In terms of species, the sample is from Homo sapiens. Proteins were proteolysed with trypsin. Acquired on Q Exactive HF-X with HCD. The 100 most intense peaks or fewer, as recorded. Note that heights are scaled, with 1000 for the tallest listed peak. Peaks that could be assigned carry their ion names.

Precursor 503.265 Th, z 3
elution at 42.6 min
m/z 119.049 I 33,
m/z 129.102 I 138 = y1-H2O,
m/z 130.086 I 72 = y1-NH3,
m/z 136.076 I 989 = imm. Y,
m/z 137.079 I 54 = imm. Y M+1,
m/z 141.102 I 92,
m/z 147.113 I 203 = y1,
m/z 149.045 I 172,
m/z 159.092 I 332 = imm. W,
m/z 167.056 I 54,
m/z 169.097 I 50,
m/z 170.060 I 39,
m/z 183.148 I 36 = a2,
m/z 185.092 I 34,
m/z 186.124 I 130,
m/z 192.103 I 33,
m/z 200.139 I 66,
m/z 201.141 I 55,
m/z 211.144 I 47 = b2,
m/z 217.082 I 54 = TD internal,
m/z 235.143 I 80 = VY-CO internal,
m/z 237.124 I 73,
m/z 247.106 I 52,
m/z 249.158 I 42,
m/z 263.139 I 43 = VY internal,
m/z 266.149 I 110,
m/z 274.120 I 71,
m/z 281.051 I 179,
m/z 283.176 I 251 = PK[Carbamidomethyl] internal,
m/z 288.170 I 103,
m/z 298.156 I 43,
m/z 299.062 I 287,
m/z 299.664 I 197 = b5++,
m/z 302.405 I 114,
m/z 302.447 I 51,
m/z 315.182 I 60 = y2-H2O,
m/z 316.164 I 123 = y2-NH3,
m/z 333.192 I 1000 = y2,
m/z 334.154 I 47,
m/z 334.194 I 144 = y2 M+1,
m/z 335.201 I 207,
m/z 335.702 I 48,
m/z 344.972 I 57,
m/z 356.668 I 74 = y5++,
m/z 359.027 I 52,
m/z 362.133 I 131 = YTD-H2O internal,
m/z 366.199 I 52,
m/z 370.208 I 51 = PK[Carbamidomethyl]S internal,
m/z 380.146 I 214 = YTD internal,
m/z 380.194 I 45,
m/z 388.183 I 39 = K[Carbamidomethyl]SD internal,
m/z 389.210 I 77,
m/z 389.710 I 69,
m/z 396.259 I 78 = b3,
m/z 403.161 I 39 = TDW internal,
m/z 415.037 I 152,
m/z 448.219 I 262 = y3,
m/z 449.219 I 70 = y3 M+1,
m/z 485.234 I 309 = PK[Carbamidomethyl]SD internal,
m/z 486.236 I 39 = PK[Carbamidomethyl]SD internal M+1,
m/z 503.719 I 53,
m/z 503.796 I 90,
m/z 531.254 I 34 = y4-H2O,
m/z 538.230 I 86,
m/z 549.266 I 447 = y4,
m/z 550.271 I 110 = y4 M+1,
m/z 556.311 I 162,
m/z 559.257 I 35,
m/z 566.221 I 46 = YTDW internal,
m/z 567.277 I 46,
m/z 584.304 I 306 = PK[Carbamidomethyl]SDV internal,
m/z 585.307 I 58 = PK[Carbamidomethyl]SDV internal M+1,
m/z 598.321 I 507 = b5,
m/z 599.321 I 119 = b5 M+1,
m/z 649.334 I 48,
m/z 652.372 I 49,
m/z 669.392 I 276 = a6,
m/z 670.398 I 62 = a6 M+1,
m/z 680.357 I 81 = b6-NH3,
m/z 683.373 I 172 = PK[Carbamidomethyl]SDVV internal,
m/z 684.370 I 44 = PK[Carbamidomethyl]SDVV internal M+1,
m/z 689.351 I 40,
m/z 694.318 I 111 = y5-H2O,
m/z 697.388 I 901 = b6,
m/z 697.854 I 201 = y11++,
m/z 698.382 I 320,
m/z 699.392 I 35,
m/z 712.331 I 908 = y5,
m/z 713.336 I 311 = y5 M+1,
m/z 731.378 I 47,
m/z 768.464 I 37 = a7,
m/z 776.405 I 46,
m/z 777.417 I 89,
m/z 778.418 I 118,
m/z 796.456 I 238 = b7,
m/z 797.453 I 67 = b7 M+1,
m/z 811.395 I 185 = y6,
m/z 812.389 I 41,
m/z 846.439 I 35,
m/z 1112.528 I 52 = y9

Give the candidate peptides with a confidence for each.
IPK[Carbamidomethyl]SDVVYTDWK - highly likely, 90%